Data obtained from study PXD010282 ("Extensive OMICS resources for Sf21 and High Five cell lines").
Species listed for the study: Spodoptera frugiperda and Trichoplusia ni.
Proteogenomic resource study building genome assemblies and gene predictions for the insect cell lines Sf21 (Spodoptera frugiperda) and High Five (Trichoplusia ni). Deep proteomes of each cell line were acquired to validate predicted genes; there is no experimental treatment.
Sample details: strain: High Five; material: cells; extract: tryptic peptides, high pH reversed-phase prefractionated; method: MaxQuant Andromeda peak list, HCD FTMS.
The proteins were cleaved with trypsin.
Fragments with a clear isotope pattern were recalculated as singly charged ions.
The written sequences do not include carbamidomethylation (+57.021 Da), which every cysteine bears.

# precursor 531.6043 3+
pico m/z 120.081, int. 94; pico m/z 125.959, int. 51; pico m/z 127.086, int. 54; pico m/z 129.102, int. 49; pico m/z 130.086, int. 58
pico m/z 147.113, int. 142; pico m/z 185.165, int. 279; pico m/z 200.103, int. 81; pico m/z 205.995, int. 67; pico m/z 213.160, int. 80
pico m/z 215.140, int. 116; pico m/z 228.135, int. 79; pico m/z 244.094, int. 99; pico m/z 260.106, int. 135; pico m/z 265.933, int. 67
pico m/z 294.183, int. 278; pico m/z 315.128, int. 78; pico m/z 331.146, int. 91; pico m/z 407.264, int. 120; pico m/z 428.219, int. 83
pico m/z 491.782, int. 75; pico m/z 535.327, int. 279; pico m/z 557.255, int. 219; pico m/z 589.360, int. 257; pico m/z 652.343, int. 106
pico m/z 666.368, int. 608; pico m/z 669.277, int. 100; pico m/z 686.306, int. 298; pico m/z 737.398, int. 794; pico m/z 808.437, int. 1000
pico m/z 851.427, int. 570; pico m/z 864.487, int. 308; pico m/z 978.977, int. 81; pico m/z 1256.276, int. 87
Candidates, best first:
1. LNEAEEVAAMQIFK (99%)
Elemental formula: C70H113N17O23S | Theoretical neutral mass: 1591.7916 Da | Precursor error: -0.3 ppm | Matched intensity: 66% | Bond coverage: 11 of 13 | Neutral mass: 1591.791 Da | Order taken from the database: L1-N2, E3-A4
Labelled peaks: [(808.44, "y7"), (737.40, "y6"), (666.37, "y5"), (686.31, "b6"), (535.33, "y4"), (294.18, "y2"), (557.26, "b5"), (147.11, "y1"), (260.11, "internal MQ"), (407.26, "y3"), (669.28, "b6-NH3"), (244.09, "internal NE"), (120.08, "imm(F)"), (331.15, "internal AMQ"), (428.22, "b4"), (228.14, "b2"), (130.09, "y1-NH3"), (129.10, "y1-H2O")]